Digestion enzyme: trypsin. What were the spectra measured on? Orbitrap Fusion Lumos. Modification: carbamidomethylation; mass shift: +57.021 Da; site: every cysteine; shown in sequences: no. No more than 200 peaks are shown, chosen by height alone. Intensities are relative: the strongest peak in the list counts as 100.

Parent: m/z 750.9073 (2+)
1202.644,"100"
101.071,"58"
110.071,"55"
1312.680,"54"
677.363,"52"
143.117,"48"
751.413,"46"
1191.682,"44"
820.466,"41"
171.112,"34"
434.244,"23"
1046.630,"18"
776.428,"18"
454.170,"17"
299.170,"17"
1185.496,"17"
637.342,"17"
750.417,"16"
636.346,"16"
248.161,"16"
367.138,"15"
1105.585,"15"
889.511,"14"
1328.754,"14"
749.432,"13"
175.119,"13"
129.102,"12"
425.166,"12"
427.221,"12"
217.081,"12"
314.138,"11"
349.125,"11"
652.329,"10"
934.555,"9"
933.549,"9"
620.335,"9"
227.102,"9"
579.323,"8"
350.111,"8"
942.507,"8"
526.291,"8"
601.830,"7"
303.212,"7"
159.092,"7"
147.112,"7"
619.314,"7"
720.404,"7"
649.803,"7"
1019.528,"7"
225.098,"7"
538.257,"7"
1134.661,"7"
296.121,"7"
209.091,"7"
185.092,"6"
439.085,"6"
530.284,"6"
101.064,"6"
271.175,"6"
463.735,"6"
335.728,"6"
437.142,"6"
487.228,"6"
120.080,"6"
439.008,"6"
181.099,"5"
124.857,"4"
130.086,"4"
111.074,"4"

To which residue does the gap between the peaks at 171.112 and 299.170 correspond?
Spacing 128.058 -> glutamine (Q), residue mass 128.059.

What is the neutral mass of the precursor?
The value is 1499.800 Da, the product of (m/z − 1.00728) and 2.

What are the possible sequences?
1) AVQPSELVGSVWTK - 99%

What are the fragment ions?
* 101.071 = imm. Q
* 129.102 = y1-H2O
* 130.086 = y1-NH3
* 143.117 = a2
* 147.112 = y1
* 159.092 = imm. W
* 171.112 = b2
* 185.092 = PS internal
* 217.081 = SE internal
* 248.161 = y2
* 271.175 = a3
* 299.170 = b3
* 427.221 = PSEL internal
* 434.244 = y3
* 601.830 = y11^2+
* 620.335 = y5
* 677.363 = y6
* 776.428 = y7
* 889.511 = y8
* 1105.585 = y10
* 1202.644 = y11
* 1312.680 = y12-H2O

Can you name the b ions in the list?
b2 and b3.

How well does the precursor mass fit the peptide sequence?
m/z calculated: 750.9065. Resulting error: +1.1 ppm.